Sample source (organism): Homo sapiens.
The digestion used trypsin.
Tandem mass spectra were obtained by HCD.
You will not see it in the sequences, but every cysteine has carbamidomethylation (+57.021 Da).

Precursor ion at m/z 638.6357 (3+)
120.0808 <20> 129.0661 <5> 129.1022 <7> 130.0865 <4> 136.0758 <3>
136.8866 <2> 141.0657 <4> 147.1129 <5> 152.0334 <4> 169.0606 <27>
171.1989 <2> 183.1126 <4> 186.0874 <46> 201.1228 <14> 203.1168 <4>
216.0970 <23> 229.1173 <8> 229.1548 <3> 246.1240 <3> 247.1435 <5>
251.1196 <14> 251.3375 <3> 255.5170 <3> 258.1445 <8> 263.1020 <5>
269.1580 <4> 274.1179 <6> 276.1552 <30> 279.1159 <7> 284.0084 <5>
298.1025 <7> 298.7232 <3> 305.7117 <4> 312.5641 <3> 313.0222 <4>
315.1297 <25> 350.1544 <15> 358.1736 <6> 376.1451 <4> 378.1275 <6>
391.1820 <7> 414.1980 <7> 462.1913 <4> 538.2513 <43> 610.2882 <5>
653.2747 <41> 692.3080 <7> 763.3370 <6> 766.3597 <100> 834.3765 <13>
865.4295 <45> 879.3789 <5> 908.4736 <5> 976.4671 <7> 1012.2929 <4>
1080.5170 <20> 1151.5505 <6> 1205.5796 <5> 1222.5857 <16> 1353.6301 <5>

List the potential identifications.
1. GQEVFMAASQVLDFDEK, probability 0.99

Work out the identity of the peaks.
147.11 → y1
276.16 → y2
391.18 → y3
538.25 → y4
653.27 → y5
766.36 → y6
865.43 → y7
1080.52 → y9
1151.55 → y10
1222.59 → y11
1353.63 → y12
186.09 → b2
315.13 → b3
414.20 → b4
692.31 → b6
763.34 → b7
834.38 → b8
129.10 → y1-H2O
130.09 → y1-NH3
258.14 → y2-H2O
976.47 → y8-NH3
1205.58 → y11-NH3
169.06 → b2-NH3
298.10 → b3-NH3
201.12 → internal EV-CO
216.10 → internal SQ
229.12 → internal EV
247.14 → internal VF
251.12 → internal FM-CO
263.10 → internal DF
279.12 → internal FM
350.15 → internal FMA
358.17 → internal AASQ
378.13 → internal DFD
120.08 → imm. F

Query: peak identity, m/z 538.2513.
That peak, m/z 538.2513, is y4: the last 4 residues (FDEK), charge 1+.

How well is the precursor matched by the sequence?
Calculated m/z 638.6365 implies an error of -1.3 ppm.